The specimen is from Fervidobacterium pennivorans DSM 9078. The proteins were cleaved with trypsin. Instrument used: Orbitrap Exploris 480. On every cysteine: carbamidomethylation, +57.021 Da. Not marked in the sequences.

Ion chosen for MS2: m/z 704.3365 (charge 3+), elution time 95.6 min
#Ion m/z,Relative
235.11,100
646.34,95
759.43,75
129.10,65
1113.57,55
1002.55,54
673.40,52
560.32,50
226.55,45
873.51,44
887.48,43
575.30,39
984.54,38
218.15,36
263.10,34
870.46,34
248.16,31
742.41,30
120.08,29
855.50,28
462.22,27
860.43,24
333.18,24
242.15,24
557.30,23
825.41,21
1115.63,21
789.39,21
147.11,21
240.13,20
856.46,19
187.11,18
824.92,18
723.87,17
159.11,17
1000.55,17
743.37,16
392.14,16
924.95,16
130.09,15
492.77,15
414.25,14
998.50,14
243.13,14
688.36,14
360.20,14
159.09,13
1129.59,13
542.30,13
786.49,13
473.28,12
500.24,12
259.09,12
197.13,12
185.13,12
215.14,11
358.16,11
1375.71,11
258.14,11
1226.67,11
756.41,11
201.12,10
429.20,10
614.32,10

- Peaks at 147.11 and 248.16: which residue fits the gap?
  The residue matching the gap of 101.05 is threonine (T), residue mass 101.05.

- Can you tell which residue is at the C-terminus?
  K, lysine.

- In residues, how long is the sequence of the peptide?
  It contains 19 residues.

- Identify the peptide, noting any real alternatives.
  1) DFEAAMAGLDDRLSELETK [0.99]

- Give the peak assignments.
  147.11 is y1; 248.16 is y2; 1375.71 is y12; 688.36 is y12 2+; 723.87 is y13 2+; 789.39 is y14 2+; 824.92 is y15 2+; 860.43 is y16 2+; 924.95 is y17 2+; 998.50 is y18 2+; 263.10 is b2; 392.14 is b3; 129.10 is y1-H2O; 130.09 is y1-NH3; 235.11 is a2; 242.15 is internal-AGL; 120.08 is F immonium; 825.41 is y15 2+ isotope

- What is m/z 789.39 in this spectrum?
  The ion observed at m/z 789.39 is y14 2+. It represents the last 14 residues (MAGLDDRLSELETK), charge 2+.

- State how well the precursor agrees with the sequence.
  The m/z should be 704.3369 in theory, so the error is -0.6 ppm.